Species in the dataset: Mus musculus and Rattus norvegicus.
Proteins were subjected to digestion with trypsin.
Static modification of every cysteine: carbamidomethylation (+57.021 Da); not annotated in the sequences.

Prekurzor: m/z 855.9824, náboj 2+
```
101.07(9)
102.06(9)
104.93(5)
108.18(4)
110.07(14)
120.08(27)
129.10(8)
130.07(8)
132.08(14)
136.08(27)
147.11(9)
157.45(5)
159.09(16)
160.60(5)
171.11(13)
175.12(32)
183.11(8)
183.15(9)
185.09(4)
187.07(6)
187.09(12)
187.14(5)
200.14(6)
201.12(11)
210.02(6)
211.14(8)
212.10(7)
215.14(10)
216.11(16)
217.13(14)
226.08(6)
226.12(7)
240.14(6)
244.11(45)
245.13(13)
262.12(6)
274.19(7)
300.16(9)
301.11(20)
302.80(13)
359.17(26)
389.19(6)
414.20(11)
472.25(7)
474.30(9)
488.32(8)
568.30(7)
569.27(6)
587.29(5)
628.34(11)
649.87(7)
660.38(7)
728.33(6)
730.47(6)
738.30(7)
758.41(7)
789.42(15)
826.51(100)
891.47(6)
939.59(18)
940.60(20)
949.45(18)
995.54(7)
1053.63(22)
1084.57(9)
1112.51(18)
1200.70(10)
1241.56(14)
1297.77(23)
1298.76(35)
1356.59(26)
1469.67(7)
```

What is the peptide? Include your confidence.
1) IGENPFNLPLQTLVR [99%]

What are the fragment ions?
{"y1": 175.12, "y2": 274.19, "y4": 488.32, "y7": 826.51, "y8": 939.59, "y9": 1053.63, "y10": 1200.70, "y11": 1297.77, "b2": 171.11, "b3": 300.16, "b4": 414.20, "int(GEN)": 301.11, "int(NPF)": 359.17, "immonium Q": 101.07, "immonium E": 102.06, "immonium F": 120.08, "y8 isotope": 940.60, "y11 isotope": 1298.76}

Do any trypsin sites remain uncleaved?
Missed cleavages: none.

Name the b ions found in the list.
b2, b3 and b4.